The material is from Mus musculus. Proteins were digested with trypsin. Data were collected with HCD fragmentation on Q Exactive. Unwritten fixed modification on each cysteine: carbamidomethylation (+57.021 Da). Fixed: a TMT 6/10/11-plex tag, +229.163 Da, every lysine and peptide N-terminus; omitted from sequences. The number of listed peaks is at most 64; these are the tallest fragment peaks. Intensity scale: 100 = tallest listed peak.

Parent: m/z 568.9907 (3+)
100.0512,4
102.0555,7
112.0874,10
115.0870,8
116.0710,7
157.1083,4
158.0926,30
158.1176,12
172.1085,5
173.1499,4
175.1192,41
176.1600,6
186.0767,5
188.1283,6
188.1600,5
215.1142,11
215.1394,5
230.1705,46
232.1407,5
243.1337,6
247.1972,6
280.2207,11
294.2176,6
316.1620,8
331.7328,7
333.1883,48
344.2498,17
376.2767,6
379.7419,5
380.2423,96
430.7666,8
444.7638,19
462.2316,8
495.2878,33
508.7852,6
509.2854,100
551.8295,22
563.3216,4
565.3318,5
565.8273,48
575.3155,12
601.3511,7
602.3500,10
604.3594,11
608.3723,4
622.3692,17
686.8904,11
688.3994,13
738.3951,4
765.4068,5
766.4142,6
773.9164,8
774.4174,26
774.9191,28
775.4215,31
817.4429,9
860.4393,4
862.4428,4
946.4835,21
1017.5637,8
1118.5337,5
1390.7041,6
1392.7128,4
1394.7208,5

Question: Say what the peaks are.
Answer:
ion	m/z
y1 +R	175.1192
y2 +G	232.1407
y3 +T	333.1883
y4 +E	462.2316
y5 +I	575.3155
y6 +I	688.3994
y7 +E	817.4429
y8 +E	946.4835
y10 +GD	1118.5337
b1²⁺ +K	294.2176
b3²⁺ +GD	380.2423
b4²⁺ +E	444.7638
b5 +E	1017.5637
b5²⁺	509.2854
b6²⁺ +I	565.8273
b7²⁺ +I	622.3692
b8²⁺ +E	686.8904
y1-H2O	157.1083
y1-NH3	158.0926
y2-NH3	215.1142
y3-NH3	316.1620
internal EI-CO	215.1394
internal EI	243.1337
E immonium	102.0555
R-NH3 immonium	112.0874
cleaved tag	230.1705

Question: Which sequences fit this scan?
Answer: KGDEEIIETGR
Assignment confidence: 99%
Lower-ranked matches: none found

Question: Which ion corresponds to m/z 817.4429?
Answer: For m/z 817.4429, the assignment is y7: the last 7 residues (EIIETGR), charge 1+.

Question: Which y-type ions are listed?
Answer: y1, y2, y3, y4, y5, y6, y7, y8 and y10.